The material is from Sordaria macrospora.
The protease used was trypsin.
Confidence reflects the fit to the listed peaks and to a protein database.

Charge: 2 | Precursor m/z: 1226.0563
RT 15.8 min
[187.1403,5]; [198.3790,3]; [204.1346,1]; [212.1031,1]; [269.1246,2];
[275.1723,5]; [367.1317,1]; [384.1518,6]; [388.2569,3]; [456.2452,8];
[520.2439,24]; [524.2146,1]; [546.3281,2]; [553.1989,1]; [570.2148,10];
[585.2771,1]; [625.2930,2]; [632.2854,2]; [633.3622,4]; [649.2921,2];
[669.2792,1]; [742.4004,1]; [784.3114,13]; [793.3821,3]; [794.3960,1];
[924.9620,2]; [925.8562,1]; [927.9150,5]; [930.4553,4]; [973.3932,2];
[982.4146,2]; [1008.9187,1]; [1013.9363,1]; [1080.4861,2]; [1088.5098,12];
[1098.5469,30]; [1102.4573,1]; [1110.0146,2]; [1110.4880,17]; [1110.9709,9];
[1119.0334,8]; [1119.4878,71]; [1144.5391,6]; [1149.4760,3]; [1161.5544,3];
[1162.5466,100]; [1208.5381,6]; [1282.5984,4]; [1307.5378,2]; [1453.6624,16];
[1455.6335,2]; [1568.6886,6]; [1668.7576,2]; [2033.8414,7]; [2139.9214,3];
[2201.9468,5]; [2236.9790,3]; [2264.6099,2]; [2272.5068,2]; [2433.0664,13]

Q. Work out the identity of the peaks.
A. 204.1346 y2 +GK, 275.1723 y3 +A, 388.2569 y4 +I, 546.3281 y6 +GT, 633.3622 y7 +S, 793.3821 y8 +C(cam), 930.4553 y9 +H, 1088.5098 y11 +GT, 1282.5984 y13 +GH, 1453.6624 y15 +GN, 1568.6886 y16 +D, 2139.9214 y22, 2236.9790 y23 +P, 1110.4880 y23-NH3^2, 1208.5381 b13-H2O, 973.3932 b20-NH3^2

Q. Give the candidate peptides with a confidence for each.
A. {"TIPNGDADVDGNGHGTHC(cam)SGTIAGK": "confident, 99%"}